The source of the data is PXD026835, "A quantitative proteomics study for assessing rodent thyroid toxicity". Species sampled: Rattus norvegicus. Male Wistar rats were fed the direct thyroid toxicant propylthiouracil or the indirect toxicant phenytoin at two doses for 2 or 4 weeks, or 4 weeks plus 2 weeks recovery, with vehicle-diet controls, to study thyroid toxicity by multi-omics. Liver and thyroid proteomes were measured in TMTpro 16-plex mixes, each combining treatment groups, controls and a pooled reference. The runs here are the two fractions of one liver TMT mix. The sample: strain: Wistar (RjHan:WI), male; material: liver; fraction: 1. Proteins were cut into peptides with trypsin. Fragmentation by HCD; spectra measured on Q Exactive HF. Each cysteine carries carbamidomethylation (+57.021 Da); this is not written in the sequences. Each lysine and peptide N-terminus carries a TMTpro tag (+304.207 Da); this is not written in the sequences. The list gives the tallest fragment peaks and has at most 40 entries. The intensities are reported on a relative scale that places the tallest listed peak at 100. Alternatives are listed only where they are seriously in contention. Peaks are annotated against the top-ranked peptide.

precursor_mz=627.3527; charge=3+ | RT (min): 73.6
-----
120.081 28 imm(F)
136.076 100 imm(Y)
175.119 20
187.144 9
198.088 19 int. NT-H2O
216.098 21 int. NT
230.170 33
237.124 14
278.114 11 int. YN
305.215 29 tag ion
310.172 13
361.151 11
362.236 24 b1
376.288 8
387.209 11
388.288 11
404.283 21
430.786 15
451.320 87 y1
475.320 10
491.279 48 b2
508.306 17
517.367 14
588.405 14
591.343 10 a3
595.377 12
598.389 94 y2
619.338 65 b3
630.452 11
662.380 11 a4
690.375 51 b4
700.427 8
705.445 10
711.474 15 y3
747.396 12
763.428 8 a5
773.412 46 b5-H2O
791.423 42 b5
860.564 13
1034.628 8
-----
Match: GEQATYNTLFK
Confidence: 0.99
Calculated mass: 1879.0337 Da; Cleavages seen: 8 of 10; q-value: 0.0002; Neutral mass: 1879.036 Da; Order not shown by the fragments: Y6-T8